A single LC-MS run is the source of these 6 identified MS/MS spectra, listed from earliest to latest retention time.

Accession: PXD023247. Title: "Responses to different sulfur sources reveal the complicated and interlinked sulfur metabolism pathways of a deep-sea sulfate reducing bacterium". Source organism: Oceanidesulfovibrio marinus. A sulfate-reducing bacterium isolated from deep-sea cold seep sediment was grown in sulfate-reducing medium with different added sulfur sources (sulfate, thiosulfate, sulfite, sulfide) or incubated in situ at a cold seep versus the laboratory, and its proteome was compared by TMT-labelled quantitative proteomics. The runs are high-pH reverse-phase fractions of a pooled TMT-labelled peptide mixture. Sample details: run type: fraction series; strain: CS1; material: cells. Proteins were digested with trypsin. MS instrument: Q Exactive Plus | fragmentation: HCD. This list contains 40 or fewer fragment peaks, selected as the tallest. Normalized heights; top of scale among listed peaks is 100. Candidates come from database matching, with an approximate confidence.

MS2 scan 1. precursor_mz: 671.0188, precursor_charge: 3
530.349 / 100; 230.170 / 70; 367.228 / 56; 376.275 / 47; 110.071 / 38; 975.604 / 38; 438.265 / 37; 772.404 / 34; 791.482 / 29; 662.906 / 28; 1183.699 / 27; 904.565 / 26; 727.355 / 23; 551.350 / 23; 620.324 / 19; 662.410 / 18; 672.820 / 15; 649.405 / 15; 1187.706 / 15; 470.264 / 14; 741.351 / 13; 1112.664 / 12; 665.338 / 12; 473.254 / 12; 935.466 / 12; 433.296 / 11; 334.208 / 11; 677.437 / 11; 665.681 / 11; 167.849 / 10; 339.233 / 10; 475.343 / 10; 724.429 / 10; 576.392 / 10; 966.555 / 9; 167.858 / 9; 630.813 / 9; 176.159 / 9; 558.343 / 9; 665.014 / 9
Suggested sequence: (tmt)-QDALDYHSQGHPGK(tmt), almost certain
Molecular formula: C82[13C]8H137N23[15N]2O27
Fragment assignments: y1 = 376.28, y2 = 433.30, y3 = 530.35, y4^2 = 334.21, y5 = 724.43, y7^2 = 470.26, y9^2 = 620.32, b2 = 473.25, b5 = 772.40, b6 = 935.47, b10^2 = 672.82, b11^2 = 741.35, precursor-H2O^3 = 665.01, precursor-NH3^3 = 665.34, imm. H = 110.07, intact tag = 230.17
Probable second peptide in the scan: (tmt)-HAINTTVK(tmt)/2 at m/z 671.42, with b2 = 438.27, y2 = 475.34, b3 = 551.35, y3 = 576.39, y4 = 677.44, y5 = 791.48, y6 = 904.57, b7 = 966.56, y7 = 975.60

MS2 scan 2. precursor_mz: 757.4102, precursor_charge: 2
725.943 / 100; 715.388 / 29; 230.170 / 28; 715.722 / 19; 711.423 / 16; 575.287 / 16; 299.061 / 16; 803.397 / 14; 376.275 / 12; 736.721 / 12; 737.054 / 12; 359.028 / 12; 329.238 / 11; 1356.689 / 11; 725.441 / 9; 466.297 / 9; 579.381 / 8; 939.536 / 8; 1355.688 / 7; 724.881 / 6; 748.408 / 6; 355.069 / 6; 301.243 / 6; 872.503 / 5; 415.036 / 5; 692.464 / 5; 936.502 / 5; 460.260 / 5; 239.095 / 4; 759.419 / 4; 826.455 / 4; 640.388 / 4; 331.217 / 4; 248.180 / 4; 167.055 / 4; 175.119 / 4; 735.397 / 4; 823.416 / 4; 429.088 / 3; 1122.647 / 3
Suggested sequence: (tmt)-TEDIDATYK(tmt), almost certain
Molecular formula: C61[13C]8H110N12[15N]2O23
Fragment assignments: y1 = 376.28, y3 = 640.39, y4 = 711.42, y5 = 826.46, y6 = 939.54, b1 = 331.22, b2 = 460.26, b3 = 575.29, b5 = 803.40, precursor-H2O^2 = 748.41, intact tag = 230.17
Probable second peptide in the scan: (tmt)-VHILGEM(ox)NK(tmt)/2 at m/z 757.94, with b2 = 466.30, b3 = 579.38, b4 = 692.46, y5 = 823.42, y6 = 936.50

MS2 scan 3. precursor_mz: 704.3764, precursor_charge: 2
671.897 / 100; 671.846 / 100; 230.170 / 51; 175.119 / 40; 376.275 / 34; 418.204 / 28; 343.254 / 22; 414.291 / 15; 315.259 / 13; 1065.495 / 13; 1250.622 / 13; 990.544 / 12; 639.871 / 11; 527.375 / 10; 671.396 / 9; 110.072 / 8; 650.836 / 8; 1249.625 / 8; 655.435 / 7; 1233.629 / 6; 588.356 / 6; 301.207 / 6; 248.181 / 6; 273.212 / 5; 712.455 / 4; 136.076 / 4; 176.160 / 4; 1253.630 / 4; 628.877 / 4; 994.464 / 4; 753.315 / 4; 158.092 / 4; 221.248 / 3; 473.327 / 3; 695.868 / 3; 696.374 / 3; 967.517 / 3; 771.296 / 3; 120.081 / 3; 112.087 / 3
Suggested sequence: (tmt)-IAIQGYDQDR, almost certain
Molecular formula: C58[13C]4H99N16[15N]O20
Fragment assignments: y1 = 175.12, y3 = 418.20, y6 = 753.32, y8 = 994.46, y9 = 1065.50, b1 = 343.25, b2 = 414.29, b3 = 527.38, b4 = 655.44, b5 = 712.46, b7 = 990.54, b9 = 1233.63, y1-NH3 = 158.09, a1 = 315.26, imm. R-NH3 = 112.09, imm. Y = 136.08, intact tag = 230.17

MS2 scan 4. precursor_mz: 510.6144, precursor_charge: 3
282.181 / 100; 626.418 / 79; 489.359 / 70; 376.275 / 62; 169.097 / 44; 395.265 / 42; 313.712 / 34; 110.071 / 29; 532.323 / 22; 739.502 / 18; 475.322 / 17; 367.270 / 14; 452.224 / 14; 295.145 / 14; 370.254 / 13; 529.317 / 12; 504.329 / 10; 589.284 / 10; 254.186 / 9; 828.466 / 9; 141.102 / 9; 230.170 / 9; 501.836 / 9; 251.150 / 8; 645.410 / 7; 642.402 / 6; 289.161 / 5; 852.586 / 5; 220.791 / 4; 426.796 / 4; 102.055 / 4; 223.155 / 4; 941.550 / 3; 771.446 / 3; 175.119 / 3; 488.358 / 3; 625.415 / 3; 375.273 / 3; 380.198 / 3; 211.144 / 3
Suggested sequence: (tmt)-IADLEGIHYGGR, almost certain
Molecular formula: C65[13C]4H109N18[15N]O20
Fragment assignments: y1 = 175.12, y3 = 289.16, y4 = 452.22, y5 = 589.28, y5^2 = 295.15, y7^2 = 380.20, b3 = 529.32, b4 = 642.40, b5 = 771.45, b6 = 828.47, b7 = 941.55, imm. E = 102.06, imm. H = 110.07, intact tag = 230.17

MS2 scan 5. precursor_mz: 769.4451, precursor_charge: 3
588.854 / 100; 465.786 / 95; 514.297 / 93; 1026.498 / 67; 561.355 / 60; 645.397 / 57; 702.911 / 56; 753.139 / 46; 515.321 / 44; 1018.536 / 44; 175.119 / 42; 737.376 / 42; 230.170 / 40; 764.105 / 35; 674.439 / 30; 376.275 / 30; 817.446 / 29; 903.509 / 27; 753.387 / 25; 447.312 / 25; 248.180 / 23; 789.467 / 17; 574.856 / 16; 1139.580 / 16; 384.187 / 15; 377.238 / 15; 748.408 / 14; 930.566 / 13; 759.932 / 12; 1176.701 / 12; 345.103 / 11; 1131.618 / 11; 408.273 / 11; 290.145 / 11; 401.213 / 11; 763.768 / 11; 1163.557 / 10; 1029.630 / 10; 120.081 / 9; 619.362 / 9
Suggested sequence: (tmt)-K(tmt)VEDVFLNNDINAK(tmt), highly likely
Molecular formula: C95[13C]12H175N22[15N]3O30
Fragment assignments: y1 = 376.28, y2 = 447.31, y3 = 561.36, y4 = 674.44, y5 = 789.47, y6 = 903.51, b3^2 = 408.27, b4 = 930.57, b4^2 = 465.79, b5 = 1029.63, b5^2 = 515.32, b6 = 1176.70, b6^2 = 588.85, b7^2 = 645.40, precursor-NH3^3 = 763.77, imm. F = 120.08, intact tag = 230.17
Probable second peptide in the scan: (tmt)-FIEEYDLPER/2 at m/z 770.40, with y1 = 175.12, y3 = 401.21, y4 = 514.30, b3 = 619.36, b4 = 748.41, b6 = 1026.50, b7 = 1139.58, y9 = 1163.56

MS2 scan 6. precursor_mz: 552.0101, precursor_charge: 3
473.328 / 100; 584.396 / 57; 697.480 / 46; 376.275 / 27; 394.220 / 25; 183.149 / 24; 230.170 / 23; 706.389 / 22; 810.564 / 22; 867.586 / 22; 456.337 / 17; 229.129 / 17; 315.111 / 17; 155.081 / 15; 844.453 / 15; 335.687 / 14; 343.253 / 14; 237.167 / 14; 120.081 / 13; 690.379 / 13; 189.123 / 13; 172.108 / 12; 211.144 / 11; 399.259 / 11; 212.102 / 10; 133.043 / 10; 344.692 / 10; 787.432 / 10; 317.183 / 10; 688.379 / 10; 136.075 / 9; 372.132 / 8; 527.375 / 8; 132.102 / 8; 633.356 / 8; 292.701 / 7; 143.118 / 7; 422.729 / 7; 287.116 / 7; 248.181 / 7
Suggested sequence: (tmt)-LIQILGPGC(cam)PK(tmt), almost certain
Molecular formula: C70[13C]8H134N16[15N]2O18S
Fragment assignments: y1 = 376.28, y2 = 473.33, y2^2 = 237.17, y3 = 633.36, y3^2 = 317.18, y4 = 690.38, y5 = 787.43, y5^2 = 394.22, y6 = 844.45, y6^2 = 422.73, b1 = 343.25, b2 = 456.34, b3 = 584.40, b4 = 697.48, b5 = 810.56, b6 = 867.59, internal GP = 155.08, internal GPG = 212.10, internal PGC(cam) = 315.11, internal GPGC(cam) = 372.13, imm. C(cam) = 133.04, intact tag = 230.17